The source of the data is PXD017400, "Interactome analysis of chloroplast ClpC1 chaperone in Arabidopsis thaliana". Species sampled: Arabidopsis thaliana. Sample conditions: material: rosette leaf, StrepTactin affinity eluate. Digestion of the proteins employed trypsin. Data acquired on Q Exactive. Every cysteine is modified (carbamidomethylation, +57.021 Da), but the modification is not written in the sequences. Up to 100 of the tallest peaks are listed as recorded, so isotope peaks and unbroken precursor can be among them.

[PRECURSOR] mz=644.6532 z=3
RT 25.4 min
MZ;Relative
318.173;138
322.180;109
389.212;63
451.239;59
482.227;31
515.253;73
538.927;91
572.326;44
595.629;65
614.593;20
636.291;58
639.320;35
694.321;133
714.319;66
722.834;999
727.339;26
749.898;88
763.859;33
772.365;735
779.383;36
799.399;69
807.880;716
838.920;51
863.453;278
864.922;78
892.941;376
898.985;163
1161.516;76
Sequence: FGLAVGVHNEEGRDEFR, probability 0.90
Elemental formula: C84H126N26O27
Mass error: +4.8 ppm
Share of listed intensity explained: 72%
Bond coverage: 7 of 16
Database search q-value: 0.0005
Peaks accounted for:
389.212 b4
451.239 y3
538.927 y14^3+
595.629 y16^3+
694.321 y11^2+
714.319 y12-NH3^2+
722.834 y12^2+
763.859 y13-NH3^2+
772.365 y13^2+
779.383 y6
807.880 y14^2+
892.941 y16^2+